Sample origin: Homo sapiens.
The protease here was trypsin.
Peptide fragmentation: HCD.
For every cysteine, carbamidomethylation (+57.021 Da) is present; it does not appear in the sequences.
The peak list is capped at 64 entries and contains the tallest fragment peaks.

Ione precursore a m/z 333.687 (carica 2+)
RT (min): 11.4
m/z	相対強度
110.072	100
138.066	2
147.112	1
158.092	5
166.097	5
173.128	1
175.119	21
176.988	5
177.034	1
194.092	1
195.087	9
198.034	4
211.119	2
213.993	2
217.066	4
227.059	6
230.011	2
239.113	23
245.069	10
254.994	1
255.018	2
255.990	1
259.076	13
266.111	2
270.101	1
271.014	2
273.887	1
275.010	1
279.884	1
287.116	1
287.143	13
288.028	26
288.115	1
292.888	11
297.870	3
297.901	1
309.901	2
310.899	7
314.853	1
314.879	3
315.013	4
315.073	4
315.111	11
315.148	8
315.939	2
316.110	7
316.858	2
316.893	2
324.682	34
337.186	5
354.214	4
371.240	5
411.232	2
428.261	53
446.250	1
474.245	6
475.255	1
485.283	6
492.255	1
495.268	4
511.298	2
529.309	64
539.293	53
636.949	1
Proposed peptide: HTGPVR [0.90]
Modified residues: none
Cleavages seen: 4 of 5
Protein: Protein transport protein Sec31A (SEC31A, O94979)
Residues: 121-126
Neutral mass: 665.359 Da
Fragment matches: y1 = 175.12, y3 = 371.24, y4 = 428.26, y5 = 529.31, b2 = 239.11, b5 = 492.26, y1-NH3 = 158.09, y3-NH3 = 354.21, y4-NH3 = 411.23, y5-H2O = 511.30, b5-H2O = 474.25, a2 = 211.12, p-H2O²⁺ = 324.68, imm H = 110.07